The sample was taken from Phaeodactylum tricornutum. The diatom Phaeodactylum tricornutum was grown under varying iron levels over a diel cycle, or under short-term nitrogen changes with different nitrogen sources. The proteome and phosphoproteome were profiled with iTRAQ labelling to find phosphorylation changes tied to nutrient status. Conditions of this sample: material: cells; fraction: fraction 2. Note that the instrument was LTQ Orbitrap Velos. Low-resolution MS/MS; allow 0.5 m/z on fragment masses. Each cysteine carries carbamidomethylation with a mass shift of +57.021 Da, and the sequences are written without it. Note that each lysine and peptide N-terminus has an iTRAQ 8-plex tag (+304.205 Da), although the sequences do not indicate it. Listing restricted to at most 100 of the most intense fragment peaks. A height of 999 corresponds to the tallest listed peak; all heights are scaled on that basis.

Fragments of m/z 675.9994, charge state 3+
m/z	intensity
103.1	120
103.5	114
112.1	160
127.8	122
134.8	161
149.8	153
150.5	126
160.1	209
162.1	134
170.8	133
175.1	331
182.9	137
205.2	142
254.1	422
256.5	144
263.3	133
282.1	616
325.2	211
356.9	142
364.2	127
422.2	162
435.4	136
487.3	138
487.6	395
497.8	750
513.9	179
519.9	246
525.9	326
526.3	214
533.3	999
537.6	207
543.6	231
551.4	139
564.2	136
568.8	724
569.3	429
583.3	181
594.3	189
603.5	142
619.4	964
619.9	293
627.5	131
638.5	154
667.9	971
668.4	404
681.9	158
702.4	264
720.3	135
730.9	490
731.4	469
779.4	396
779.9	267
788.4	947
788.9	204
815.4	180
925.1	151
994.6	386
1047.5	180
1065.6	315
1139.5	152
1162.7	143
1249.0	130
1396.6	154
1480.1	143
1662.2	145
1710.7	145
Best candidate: HHLPTY[+79.9663]YFNLTHV, 0.40; HHLPTYY[+79.9663]FNLTHV, 0.40; HHLPT[+79.9663]YYFNLTHV, 0.05
The peaks do not settle the modification site.
Observed mass: 2024.976 Da
Ion assignments under the best match: 667.9: y10^2+; 619.4: y9^2+; 568.8: y8^2+; 779.4: b9^2+; 519.9: b9^3+; 583.3: y5; 356.9: y6-H2O^2+; 551.4: a2